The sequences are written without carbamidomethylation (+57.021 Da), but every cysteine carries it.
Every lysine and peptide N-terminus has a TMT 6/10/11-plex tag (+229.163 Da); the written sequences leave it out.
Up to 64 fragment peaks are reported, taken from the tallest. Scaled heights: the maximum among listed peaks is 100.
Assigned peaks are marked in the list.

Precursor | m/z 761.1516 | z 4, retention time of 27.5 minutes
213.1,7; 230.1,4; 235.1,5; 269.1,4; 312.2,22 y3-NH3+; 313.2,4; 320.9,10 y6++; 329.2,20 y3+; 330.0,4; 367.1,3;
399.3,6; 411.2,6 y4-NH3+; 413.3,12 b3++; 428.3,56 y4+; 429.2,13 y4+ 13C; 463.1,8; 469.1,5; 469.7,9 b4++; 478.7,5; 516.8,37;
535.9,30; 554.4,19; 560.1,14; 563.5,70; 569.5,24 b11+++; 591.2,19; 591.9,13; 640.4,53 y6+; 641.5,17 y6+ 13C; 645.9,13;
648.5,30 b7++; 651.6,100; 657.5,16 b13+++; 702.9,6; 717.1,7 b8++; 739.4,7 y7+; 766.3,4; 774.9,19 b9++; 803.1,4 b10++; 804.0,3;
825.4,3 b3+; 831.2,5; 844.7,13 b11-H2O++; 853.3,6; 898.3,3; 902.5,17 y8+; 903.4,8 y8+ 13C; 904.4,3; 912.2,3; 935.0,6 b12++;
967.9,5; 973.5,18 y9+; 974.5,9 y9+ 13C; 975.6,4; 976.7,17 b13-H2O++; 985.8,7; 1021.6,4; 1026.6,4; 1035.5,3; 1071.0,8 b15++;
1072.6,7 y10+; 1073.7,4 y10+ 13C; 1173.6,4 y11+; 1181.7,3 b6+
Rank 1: KTHIQDNHDGTYTVAYVPDVPGR
Match confidence: high, 99%
Mass error: +0.0 ppm
Explained intensity: 51%
Taxon: Mus musculus
Order taken from the database: K1-H3, Q5-D6, P18-D19, P21-R23

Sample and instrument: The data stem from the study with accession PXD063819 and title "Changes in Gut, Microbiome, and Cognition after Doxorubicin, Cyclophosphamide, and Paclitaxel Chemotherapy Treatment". The sample was taken from Mus musculus. Peptides were produced with trypsin as the protease. MS/MS acquired on Orbitrap Eclipse. MS2 resolution: low (0.5 m/z tolerance).